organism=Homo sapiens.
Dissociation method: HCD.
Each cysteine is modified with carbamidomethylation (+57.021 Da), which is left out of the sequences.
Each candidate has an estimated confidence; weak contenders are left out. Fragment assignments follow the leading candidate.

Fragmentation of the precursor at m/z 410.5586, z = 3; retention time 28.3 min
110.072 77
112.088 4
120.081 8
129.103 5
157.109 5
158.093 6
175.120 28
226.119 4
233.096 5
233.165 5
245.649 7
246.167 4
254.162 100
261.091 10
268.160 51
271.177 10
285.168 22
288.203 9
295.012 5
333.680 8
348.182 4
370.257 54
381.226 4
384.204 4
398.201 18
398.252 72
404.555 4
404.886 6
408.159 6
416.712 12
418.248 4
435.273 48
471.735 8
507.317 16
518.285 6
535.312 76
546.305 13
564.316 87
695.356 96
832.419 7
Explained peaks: 175.120 = y1+; 288.203 = y2+; 435.273 = y3+; 564.316 = y4+; 695.356 = y5+; 348.182 = y5++; 832.419 = y6+; 416.712 = y6++; 285.168 = b2+; 398.252 = b3+; 535.312 = b4+; 268.160 = b4++; 333.680 = b5++; 398.201 = b6++; 471.735 = b7++; 157.109 = y1-H2O+; 158.093 = y1-NH3+; 271.177 = y2-NH3+; 418.248 = y3-NH3+; 546.305 = y4-H2O+; 381.226 = b3-NH3+; 518.285 = b4-NH3+; 370.257 = a3+; 507.317 = a4+; 404.555 = precursor-H2O+++; 404.886 = precursor-NH3+++; 233.096 = internal ME-CO; 261.091 = internal ME; 408.159 = internal MEF; 110.072 = imm. H; 112.088 = imm. R-NH3; 120.081 = imm. F
Sequence: RQLHMEFLR, probability 0.99
Mods: none | Monoisotopic mass: 1228.6499 Da | Precursor error: +3.3 ppm | Share of listed intensity explained: 85% | Bonds covered: 7 of 8 | Protein match: S-methylmethionine--homocysteine S-methyltransferase BHMT2 (BHMT2, Q9H2M3) | Protein's organism: Homo sapiens | Measured neutral mass: 1228.654 Da